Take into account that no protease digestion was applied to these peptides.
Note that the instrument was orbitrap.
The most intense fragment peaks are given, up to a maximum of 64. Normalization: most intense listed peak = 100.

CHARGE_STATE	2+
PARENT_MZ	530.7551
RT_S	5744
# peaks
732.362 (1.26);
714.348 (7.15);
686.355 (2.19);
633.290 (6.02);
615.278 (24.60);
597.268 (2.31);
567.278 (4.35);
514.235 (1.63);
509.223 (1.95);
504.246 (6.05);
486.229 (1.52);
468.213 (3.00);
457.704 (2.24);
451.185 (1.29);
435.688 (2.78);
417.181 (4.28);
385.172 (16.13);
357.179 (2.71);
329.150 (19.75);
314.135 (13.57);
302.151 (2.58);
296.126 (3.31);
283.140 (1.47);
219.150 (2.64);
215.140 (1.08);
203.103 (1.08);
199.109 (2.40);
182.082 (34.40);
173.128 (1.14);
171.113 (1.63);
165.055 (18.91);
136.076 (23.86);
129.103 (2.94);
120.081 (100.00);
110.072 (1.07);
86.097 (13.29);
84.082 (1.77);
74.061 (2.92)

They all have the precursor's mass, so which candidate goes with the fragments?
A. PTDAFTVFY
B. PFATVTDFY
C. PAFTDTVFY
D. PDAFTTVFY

Choose A, PTDAFTVFY. Matched b and y ions by option: 7 for A, 3 for B, 4 for C and 4 for D.

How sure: 99%
Peak labels: 74.061 = Imm-T | 120.081 = Imm-F | 136.076 = Imm-Y | 171.113 = a2 | 182.082 = y1 | 199.109 = b2 | 296.126 = b3-H2O | 314.135 = b3 | 329.150 = y2 | 357.179 = a4 | 385.172 = b4 | 514.235 = b5-H2O | 615.278 = b6-H2O | 633.290 = b6 | 714.348 = b7-H2O | 732.362 = b7